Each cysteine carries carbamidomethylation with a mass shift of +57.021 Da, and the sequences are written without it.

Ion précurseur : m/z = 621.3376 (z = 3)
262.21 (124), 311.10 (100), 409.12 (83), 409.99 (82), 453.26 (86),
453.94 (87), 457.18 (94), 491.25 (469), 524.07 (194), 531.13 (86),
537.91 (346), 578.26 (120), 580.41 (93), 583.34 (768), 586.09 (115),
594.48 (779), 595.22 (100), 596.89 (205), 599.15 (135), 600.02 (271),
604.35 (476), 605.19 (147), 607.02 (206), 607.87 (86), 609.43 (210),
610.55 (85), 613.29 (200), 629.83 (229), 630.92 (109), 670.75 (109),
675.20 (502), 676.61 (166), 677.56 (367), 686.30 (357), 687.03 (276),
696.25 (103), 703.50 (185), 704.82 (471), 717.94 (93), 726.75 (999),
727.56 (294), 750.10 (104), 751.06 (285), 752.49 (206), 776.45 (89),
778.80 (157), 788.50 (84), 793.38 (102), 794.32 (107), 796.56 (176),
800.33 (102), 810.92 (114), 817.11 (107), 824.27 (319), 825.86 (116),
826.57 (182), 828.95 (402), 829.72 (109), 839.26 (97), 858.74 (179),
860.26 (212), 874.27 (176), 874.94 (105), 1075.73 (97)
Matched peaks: b2 311.10 | y4 491.25 | b9++ 537.91 | b10++ 594.48 | y5 or b5 604.35 | y11++ or b11++ 629.83 | y6 675.20 | b12-H2O++ 677.56 | b12++ 686.30 | y13++ 726.75 | b13++ 751.06 | y14++ 776.45 | y7 788.50 | b15++ 858.74
Call: YFVPPNKDLLALEQSK (0.99)
Modified residues: none
Molecular formula: C87H136N20O25
Precursor error: -4.1 ppm
Bond coverage: 7 of 15
Protein: Pyruvate dehydrogenase phosphatase regulatory subunit, mitochondrial (Pdpr, Q7TSQ8)
Protein positions: 483-498
Residues whose order the peaks leave open: Y1-F2, P4-L9, A11-L12, Q14-S15

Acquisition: Biological source: Mus musculus. Peptides were generated by digestion with trypsin. Tandem mass spectra were obtained on LTQ Orbitrap by means of CID fragmentation. MS2 resolution: low (0.5 m/z tolerance).